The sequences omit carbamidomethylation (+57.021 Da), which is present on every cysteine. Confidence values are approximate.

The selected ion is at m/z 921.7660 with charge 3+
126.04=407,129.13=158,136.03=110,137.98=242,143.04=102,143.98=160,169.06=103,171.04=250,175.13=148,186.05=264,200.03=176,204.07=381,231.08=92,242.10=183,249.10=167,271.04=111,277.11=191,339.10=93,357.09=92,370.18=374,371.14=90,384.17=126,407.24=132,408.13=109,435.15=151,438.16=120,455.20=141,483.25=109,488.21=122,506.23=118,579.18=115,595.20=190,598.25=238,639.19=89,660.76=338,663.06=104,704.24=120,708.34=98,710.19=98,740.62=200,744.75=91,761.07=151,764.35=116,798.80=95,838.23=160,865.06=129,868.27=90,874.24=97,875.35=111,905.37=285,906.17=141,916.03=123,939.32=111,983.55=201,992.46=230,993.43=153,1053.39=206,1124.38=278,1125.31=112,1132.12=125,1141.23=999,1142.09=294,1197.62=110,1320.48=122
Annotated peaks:
| m/z | ion |
|---|---|
| 136.03 | Imm-Y |
| 143.04 | a2 |
| 171.04 | b2 |
| 175.13 | y1 |
| 242.10 | b3 |
| 370.18 | b4 |
| 371.14 | b4 isotope |
| 455.20 | a5 |
| 483.25 | b5 |
| 488.21 | y8++ |
| 595.20 | y5 |
| 598.25 | y10++ |
| 704.24 | y12++ |
| 710.19 | y6 |
| 838.23 | y7 |
| 916.03 | prec-H2O+++ |
| 983.55 | y16-H2O++ |
| 992.46 | y16++ |
| 1132.12 | y19-H2O++ |
| 1141.23 | y19++ |
| 1197.62 | y20++ |
Likeliest peptide: VAAQIPTVHYEFPN(deam)GYHQDFGSER
How sure: fairly high, 95%
Modifications: deamidation on N14
Molecular formula: C125H175N33O39
Calculated monoisotopic mass: 2762.2725 Da
Mass error: +1.3 ppm
Backbone bonds with an ion: 12 of 23
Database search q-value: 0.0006
Protein: Brahma associated protein 55kD (Bap55, Q7K012)
Position in protein: 283-306
Residues the ladder does not order: V1-A2, P6-V8, H9-F12, P13-N14, G15-Y16, F20-E23

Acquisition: The study's record names Drosophila melanogaster and Homo sapiens. Sample conditions: strain: S2. Protease for the digest: trypsin. Tandem mass spectra were obtained on Orbitrap Fusion. MS2 resolution: low (0.5 m/z tolerance).